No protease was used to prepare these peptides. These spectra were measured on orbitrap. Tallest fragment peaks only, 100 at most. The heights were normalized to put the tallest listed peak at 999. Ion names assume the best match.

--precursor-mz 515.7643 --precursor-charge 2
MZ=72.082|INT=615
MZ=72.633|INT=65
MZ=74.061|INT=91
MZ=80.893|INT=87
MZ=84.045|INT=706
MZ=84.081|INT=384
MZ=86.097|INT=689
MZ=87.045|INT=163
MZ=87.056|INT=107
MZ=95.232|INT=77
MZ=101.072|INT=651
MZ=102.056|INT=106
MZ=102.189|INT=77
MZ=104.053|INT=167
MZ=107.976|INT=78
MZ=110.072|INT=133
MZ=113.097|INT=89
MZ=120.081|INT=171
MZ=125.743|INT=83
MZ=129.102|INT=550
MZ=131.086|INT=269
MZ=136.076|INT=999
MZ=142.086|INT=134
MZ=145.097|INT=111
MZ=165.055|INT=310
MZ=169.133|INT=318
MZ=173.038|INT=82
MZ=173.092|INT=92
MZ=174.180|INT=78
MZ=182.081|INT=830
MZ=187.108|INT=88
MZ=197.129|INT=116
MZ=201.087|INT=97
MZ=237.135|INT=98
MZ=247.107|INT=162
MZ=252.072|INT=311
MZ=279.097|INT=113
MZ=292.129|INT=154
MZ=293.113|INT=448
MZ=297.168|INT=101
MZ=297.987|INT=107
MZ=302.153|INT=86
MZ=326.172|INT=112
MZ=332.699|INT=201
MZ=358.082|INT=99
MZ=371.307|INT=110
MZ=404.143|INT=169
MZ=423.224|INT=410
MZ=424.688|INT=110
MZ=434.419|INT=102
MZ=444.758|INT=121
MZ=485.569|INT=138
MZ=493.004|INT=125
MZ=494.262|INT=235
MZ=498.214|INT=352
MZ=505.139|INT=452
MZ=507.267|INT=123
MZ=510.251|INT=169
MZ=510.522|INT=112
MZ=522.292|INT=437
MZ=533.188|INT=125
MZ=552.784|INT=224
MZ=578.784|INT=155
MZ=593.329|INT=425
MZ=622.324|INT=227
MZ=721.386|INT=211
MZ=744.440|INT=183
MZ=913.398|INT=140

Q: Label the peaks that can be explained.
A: 182.08 = y1 +Y, 197.13 = b2 +VP, 423.22 = b4 +PE, 522.29 = b5 +V, 593.33 = b6 +A, 721.39 = b7 +Q, 292.13 = y2-H2O, 293.11 = y2-NH3, 169.13 = a2, 326.17 = int PEV, 494.26 = int PPEVA, 72.08 = immonium V, 84.05 = immonium E-H2O, 101.07 = immonium Q, 102.06 = immonium E, 136.08 = immonium Y

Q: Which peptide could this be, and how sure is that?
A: VPPEVAQQY
Chance of being right: 99%